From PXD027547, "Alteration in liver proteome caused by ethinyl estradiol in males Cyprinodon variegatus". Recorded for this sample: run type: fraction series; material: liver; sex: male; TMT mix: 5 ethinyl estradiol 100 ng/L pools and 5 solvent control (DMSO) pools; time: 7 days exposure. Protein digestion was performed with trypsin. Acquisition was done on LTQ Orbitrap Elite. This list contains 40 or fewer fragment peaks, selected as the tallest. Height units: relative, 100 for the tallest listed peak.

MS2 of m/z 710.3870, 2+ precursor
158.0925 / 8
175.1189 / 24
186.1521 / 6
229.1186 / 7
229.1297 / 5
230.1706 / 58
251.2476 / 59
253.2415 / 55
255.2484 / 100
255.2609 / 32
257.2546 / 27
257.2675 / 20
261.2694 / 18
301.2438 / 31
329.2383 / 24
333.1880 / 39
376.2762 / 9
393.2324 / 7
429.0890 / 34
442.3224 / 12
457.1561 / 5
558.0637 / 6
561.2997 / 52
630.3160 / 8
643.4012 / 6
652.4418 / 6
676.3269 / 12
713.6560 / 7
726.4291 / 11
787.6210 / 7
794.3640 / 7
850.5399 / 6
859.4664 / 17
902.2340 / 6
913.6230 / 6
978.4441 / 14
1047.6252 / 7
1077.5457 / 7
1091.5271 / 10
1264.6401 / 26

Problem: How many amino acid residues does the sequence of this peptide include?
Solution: Its length is 12 residues.

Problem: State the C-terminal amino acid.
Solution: R, arginine.

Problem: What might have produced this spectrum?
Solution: [+229.1629]-VIGSGTN[+0.9840]LDSAR
Conf.: very strong, 99%

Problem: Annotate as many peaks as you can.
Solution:
158.0925 → y1-NH3
175.1189 → y1
229.1297 → y2-NH3
230.1706 → whole tag
301.2438 → a1
329.2383 → b1
333.1880 → y3
442.3224 → b2
561.2997 → y5
643.4012 → b5
676.3269 → y6
726.4291 → b6-H2O
859.4664 → b7
978.4441 → y10
1091.5271 → y11

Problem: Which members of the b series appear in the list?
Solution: b1, b2, b5 and b7.

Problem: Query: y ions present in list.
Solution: y1, y3, y5, y6, y10 and y11.

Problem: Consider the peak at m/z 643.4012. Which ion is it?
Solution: Peak at m/z 643.4012, assigned b5: the first 5 residues (VIGSG), charge 1+.